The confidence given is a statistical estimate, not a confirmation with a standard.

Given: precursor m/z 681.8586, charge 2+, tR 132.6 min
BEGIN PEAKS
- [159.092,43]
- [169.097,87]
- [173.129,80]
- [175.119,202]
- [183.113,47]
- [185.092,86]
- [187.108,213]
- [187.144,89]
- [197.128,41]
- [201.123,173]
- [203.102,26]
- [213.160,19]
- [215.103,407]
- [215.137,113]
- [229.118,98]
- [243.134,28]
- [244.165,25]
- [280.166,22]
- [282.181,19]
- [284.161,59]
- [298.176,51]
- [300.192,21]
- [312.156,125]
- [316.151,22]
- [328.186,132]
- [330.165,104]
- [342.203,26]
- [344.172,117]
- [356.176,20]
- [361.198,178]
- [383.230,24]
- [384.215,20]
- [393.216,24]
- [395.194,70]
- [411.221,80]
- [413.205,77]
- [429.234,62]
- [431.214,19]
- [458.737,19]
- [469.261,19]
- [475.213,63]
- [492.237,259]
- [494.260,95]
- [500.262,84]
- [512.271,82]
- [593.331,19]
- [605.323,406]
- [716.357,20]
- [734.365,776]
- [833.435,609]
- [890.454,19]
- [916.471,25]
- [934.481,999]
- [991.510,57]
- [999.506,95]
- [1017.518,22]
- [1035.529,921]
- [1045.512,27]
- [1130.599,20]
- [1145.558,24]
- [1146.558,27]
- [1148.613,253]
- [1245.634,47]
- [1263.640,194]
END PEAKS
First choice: VDLTTVELMWR (99%)
PTMs: none
Elemental formula: C61H99N15O18S
Calculated monoisotopic mass: 1361.7013 Da
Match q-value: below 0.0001
From protein: Uncharacterized protein (B9G79_07260, A0A1Z3N7F4)
Observed mass: 1361.703 Da
Peaks accounted for: imm(W) (159.092) | int TV-CO (173.129) | y1 (175.119) | int TV-H2O (183.113) | int TT-H2O (185.092) | a2 (187.108) | int LT-CO (187.144) | int LT-H2O (197.128) | int TV (201.123) | int TT (203.102) | b2 (215.103) | int LT (215.137) | int DL (229.118) | int EL (243.134) | a3 (300.192) | int DLT-H2O (312.156) | b3 (328.186) | int DLT (330.165) | int VEL (342.203) | y2-NH3 (344.172) | y2 (361.198) | b4-H2O (411.221) | b4 (429.234) | int LMW (431.214) | y7-H2O(2+) (458.737) | y3-NH3 (475.213) | y3 (492.237) | b5-H2O (512.271) | y4 (605.323) | y5-H2O (716.357) | y5 (734.365) | y6 (833.435) | y7-H2O (916.471) | y7 (934.481) | y8-H2O (1017.518) | y8 (1035.529) | y9-H2O (1130.599) | y9 (1148.613) | y10-H2O (1245.634) | y10 (1263.640)

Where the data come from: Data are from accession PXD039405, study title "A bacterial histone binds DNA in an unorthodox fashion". Experimental condition: organism: Bdellovibrio bacteriovorus; material: cells; extract: whole cell extract; method: Q Exactive, HCD, 120 min gradient. The sample was digested using trypsin. The fragments were produced by HCD.